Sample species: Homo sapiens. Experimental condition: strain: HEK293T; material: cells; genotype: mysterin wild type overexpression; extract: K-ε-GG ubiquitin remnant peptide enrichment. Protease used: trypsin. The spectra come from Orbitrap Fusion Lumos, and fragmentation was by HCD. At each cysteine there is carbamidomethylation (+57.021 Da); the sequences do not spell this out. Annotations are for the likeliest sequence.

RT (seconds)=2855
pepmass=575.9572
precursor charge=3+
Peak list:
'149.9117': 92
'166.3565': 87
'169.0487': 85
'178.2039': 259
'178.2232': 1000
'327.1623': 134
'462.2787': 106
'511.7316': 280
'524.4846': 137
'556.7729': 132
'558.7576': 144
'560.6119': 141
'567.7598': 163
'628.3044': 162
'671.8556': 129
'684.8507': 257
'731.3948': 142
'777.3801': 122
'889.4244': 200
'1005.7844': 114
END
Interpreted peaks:
462.28: y(4)
628.30: y(12)++
684.85: y(13)++
731.39: y(7)
Rank 1: DK[+114.0429]LGDHQSPATPAFK [90%]
PTMs: a diglycine remnant of ubiquitin on K2
Monoisotopic mass: 1724.8482 Da
Mass error: +0.9 ppm
Explained intensity: 17%
Cleavages seen: 4 of 14
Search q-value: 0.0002
Protein: Gem-associated protein 5 (GEMIN5, Q8TEQ6)
Location: 1260-1274
Protein's organism: Homo sapiens
Precursor neutral mass: 1724.850 Da